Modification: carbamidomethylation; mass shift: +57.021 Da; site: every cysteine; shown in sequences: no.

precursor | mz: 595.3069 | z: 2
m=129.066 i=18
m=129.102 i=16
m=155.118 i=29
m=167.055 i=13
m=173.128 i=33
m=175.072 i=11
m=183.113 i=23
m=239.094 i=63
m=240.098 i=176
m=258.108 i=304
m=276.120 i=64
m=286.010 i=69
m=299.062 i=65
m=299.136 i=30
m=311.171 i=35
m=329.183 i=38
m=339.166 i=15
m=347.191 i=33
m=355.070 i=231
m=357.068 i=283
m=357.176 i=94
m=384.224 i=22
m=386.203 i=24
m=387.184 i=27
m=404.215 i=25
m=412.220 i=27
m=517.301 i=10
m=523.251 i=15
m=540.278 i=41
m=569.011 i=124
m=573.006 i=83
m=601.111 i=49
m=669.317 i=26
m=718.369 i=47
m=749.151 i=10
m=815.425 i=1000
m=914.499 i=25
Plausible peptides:
1. SSTVPSNIQEK 99%
PTMs: none | Chemical formula: C49H84N14O20 | Mass error: +0.5 ppm | Taxon: Plasmodium falciparum | Neutral mass: 1188.599 Da
Annotation:
- 129.102: y1-H2O
- 175.072: b2
- 258.108: b3-H2O
- 276.120: b3
- 299.136: internal PSN
- 357.176: b4-H2O
- 386.203: y3-H2O
- 387.184: y3-NH3
- 404.215: y3
- 412.220: internal PSNI
- 517.301: y4
- 540.278: internal PSNIQ
- 669.317: internal PSNIQE
- 718.369: y6
- 815.425: y7
- 914.499: y8

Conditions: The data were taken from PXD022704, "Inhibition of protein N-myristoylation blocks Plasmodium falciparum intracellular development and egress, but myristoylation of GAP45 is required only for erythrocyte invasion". Derived from Plasmodium falciparum 3D7. Recorded for this sample: strain: 3D7; material: schizont-stage parasites (saponin-lysed infected erythrocytes); treatment: vehicle (DMSO); time: 11 hours labelling, 34 to 45 hours post-invasion; medium: RPMI 1640 with Albumax II; extract: YnMyr-labelled proteins, neutravidin enriched. Digestion of the proteins employed trypsin. MS used: Q Exactive.